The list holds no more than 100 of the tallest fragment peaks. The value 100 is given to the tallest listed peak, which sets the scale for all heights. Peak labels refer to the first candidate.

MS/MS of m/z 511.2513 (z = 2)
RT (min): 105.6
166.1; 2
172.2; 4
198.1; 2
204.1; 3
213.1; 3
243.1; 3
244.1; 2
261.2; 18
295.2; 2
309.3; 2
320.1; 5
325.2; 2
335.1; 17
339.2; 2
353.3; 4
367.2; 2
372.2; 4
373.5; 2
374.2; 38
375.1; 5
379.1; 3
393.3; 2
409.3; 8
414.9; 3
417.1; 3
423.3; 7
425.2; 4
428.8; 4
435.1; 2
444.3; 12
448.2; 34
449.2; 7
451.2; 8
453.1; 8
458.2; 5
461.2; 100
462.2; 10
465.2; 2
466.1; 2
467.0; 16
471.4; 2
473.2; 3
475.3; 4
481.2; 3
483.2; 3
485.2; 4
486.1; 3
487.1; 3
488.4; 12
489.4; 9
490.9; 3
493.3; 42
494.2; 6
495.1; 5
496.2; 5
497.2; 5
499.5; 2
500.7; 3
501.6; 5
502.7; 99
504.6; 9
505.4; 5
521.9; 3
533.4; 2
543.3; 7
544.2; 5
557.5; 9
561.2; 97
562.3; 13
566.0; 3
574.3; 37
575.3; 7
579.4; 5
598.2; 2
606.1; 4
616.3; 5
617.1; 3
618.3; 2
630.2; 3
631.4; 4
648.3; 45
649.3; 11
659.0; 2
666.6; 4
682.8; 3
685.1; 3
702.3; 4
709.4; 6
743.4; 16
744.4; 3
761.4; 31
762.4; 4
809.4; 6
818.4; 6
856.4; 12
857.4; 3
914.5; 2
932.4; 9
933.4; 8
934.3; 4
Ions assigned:
mz,ion
204.1,y(2)
261.2,y(3)
374.2,y(4)
461.2,y(5)
574.3,y(6)
702.3,y(7)
320.1,b(3)
448.2,b(4)
561.2,b(5)
648.3,b(6)
761.4,b(7)
818.4,b(8)
932.4,b(9)
543.3,b(5)-H2O
743.4,b(7)-H2O
914.5,b(9)-H2O
502.7,p-H2O++
375.1,y(4) isotope
449.2,b(4) isotope
462.2,y(5) isotope
562.3,b(5) isotope
575.3,y(6) isotope
649.3,b(6) isotope
762.4,b(7) isotope
Best hit: DGFQLSLGNA
Confidence: confident, 99%
Elemental formula: C44H68N12O16 | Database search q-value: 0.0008 | Protein: Plasma serine protease inhibitor (SERPINA5, P05154) | Location: 123-132 | Precursor neutral mass: 1020.488 Da | Termini: one end was not made by the enzyme | Residues whose order the peaks leave open: D1-F3

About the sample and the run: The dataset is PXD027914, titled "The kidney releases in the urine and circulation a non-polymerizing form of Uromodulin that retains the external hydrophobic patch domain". Derived from Homo sapiens. Sample conditions: method: Orbitrap Fusion Lumos, trypsin digest, CID. Cleaved with trypsin. Spectra were acquired by CID fragmentation. The fragment scans are low resolution (about ±0.5 m/z).